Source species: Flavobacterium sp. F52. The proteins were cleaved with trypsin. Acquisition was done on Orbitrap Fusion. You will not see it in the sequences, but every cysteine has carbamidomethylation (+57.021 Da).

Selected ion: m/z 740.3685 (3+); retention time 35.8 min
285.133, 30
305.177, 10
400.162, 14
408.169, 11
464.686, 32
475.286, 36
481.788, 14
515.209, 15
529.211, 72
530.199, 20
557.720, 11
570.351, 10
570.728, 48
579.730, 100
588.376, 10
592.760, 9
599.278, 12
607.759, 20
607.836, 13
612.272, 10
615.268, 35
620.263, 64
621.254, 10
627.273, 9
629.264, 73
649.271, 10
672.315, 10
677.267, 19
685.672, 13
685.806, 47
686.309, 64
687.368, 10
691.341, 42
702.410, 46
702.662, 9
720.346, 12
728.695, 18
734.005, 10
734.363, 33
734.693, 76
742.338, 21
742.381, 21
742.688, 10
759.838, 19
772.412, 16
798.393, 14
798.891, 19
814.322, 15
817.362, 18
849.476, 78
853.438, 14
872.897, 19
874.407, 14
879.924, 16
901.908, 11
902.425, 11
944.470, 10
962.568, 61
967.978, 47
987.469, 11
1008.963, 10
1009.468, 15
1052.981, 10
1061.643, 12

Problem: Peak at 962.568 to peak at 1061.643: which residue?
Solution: Observed difference: 99.075. Matching residue: valine (V). Residue mass: 99.068.

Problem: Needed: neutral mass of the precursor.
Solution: Mass (neutral) 2218.084 Da, computed as (m/z − 1.00728) × 3.

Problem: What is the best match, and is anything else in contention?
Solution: FHDNYHNETVIFNIGITGK (prob. 99%)

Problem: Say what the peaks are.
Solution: b2 at 285.133 | y3 at 305.177 | b3 at 400.162 | b7^2 at 464.686 | y5 at 475.286 | y9^2 at 481.788 | b8^2 at 529.211 | int. HDNY at 530.199 | y6-H2O at 570.351 | b9-H2O^2 at 570.728 | b9^2 at 579.730 | y6 at 588.376 | b10-H2O^2 at 620.263 | b10^2 at 629.264 | a5 at 649.271 | b5 at 677.267 | b11^2 at 685.806 | b11^2 iso1 at 686.309 | y18^3 at 691.341 | y7 at 702.410 | parent-H2O^3 at 734.363 | parent-NH3^3 at 734.693 | b6 at 814.322 | y8 at 849.476 | y15^2 at 853.438 | b14^2 at 872.897 | y9 at 962.568 | y17^2 at 967.978 | y10 at 1061.643